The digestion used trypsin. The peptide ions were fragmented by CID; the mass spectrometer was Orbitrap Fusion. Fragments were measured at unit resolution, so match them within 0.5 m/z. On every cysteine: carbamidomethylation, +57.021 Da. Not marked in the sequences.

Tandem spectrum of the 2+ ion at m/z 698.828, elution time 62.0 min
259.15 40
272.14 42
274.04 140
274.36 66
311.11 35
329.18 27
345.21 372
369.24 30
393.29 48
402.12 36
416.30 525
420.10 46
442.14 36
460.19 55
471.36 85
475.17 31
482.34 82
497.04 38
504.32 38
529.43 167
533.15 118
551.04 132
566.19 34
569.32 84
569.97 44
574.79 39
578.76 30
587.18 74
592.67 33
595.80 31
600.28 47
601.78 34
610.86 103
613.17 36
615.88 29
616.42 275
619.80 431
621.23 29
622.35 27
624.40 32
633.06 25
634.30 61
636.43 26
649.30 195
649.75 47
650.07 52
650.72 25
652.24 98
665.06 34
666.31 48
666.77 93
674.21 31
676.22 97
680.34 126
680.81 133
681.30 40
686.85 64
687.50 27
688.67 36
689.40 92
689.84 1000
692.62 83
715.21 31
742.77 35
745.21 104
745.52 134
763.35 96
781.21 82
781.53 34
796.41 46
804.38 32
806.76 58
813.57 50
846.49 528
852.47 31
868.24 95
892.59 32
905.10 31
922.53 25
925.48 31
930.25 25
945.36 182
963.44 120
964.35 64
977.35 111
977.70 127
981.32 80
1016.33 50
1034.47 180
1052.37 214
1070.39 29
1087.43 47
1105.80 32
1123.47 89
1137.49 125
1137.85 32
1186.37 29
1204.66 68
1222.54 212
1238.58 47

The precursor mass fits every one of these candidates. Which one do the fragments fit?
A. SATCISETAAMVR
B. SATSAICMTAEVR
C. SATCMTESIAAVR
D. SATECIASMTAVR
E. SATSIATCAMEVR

C, SATCMTESIAAVR.

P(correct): 99%
Matched peaks:
689.84,p-H2O^2
846.49,y8
416.30,y4
619.80,y11^2
345.21,y3
616.42,y6
1052.37,b10
1222.54,b12
1034.47,b10-H2O
529.43,y5
274.04,y2
745.52,y7
551.04,b5
977.70,y9
1137.49,y10
963.44,b9-H2O
533.15,b5-H2O
652.24,b6
763.35,b7-H2O
868.24,b8
1123.47,b11
569.32,y10^2
781.21,b7
981.32,b9
1204.66,b12-H2O
964.35,b9-H2O 13C
634.30,b6-H2O
1238.58,y11
420.10,b4
402.12,b4-H2O